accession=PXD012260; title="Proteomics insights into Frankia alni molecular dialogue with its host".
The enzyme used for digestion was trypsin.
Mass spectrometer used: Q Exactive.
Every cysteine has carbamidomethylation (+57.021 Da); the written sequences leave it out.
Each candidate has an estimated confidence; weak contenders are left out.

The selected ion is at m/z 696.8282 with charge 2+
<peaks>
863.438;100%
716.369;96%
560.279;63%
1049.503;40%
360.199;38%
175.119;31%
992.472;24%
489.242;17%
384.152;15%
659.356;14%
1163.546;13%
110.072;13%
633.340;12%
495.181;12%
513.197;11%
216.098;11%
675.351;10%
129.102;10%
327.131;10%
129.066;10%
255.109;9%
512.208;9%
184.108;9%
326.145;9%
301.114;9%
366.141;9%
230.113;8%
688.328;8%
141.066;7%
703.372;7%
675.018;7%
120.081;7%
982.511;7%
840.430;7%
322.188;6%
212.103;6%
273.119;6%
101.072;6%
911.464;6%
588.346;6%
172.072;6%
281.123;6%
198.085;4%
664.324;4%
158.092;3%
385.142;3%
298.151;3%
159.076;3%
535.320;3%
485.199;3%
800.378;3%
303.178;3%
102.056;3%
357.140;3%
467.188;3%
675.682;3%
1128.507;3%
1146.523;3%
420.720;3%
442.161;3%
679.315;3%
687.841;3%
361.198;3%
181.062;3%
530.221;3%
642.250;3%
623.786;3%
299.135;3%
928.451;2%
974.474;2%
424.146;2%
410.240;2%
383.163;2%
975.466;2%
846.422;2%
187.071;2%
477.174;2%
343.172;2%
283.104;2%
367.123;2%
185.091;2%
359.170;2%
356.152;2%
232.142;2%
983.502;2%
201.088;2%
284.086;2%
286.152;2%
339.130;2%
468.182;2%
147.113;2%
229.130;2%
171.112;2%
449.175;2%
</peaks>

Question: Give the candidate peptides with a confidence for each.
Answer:
* AGTNGEFGVAEGQR: 99%

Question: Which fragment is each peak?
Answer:
y1 175.12
y2 303.18
y3 360.20
y4 489.24
y5 560.28
y7 716.37
y8 863.44
y9 992.47
y10 1049.50
y11 1163.55
b2 129.07
b3 230.11
b6 530.22
y1-NH3 158.09
y2-NH3 286.15
y3-NH3 343.17
y9-H2O 974.47
y11-NH3 1146.52
b3-H2O 212.10
b4-H2O 326.15
b4-NH3 327.13
b5-NH3 384.15
b6-H2O 512.21
b6-NH3 513.20
a2 101.07
GT-H2O internal 141.07
GT internal 159.08
VA internal 171.11
NG internal 172.07
GE internal 187.07
AE internal 201.09
TN internal 216.10
GTN-H2O internal 255.11
GTN internal 273.12
NGE-H2O internal 283.10
NGE internal 301.11
immonium E 102.06
immonium F 120.08
Another precursor seems to contribute: TRASM[Oxidation]TAEQLAAHDATLQR (3+, m/z 696.35): y5 588.35, y6 703.37, y7 840.43, y9 982.51